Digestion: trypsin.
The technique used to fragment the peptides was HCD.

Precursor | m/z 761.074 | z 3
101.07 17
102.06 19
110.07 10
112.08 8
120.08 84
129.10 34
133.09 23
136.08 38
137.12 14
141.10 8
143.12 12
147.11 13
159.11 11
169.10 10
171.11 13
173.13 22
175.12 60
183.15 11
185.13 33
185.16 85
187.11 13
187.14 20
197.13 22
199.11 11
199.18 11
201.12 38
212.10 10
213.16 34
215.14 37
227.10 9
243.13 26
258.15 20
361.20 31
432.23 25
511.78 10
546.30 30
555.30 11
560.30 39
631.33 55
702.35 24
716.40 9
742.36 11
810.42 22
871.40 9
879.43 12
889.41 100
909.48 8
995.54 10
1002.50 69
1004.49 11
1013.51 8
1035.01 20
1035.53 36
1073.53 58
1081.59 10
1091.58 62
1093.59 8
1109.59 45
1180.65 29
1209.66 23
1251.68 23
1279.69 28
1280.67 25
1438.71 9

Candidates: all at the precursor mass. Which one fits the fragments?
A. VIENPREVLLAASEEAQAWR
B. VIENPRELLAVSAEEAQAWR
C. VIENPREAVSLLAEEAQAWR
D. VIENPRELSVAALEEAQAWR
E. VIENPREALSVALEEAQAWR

E, namely VIENPREALSVALEEAQAWR.

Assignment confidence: very strong
Peak identities: Imm-Q 101.07, Imm-E 102.06, int. VA-CO 143.12, int. SV-CO 159.11, int. SV-H2O 169.10, int. VA 171.11, int. LS-CO 173.13, y1+ 175.12, int. AL 185.13, a2+ 185.16, int. SV 187.11, int. LS 201.12, int. NP 212.10, b2+ 213.16, int. IE-CO 215.14, int. IE 243.13, int. SVA 258.15, y2+ 361.20, y3+ 432.23, b9++ 511.78, b10-H2O++ 546.30, b10++ 555.30, y4+ 560.30, y5+ 631.33, y6-H2O+ 742.36, y7-H2O+ 871.40, y7+ 889.41, b8+ 909.48, y8+ 1002.50, y18++ 1035.01, y9+ 1073.53, a10+ 1081.59, y19++ 1091.58, b10+ 1109.59, b12+ 1279.69